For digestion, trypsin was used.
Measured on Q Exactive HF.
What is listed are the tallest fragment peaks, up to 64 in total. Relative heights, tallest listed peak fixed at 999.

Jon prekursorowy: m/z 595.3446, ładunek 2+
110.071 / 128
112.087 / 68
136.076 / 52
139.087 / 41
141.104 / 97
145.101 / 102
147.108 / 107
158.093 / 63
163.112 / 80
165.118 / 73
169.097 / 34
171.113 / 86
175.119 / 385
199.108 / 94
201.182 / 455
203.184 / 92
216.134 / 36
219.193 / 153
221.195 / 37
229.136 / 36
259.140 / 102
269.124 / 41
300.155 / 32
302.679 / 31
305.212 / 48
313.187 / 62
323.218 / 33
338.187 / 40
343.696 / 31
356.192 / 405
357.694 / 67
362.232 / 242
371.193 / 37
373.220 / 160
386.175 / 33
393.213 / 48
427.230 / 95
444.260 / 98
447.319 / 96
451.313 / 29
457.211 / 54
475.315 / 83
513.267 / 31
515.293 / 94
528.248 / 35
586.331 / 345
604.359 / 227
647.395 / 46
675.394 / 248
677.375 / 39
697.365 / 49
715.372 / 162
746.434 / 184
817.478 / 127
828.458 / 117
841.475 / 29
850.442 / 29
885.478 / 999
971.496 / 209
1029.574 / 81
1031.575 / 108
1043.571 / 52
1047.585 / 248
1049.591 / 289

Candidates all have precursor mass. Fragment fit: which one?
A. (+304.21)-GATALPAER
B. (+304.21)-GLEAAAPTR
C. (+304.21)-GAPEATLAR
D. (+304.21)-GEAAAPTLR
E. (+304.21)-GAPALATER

B

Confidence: high, 99%
Peak identities:
356.19,y3-NH3+
175.12,y1+
586.33,y6+
675.39,b4+
362.23,b1+
604.36,b3+
746.43,b5+
715.37,y7+
373.22,y3+
817.48,b6+
828.46,y8+
259.14,y2-NH3+
444.26,y4+
141.10,AP-CO internal
447.32,a2+
427.23,y4-NH3+
199.11,PT internal
515.29,y5+
171.11,PT-CO internal
475.32,b2+
112.09,immonium R-NH3
158.09,y1-NH3+
697.37,y7-H2O+
305.21,tag ion
169.10,AP internal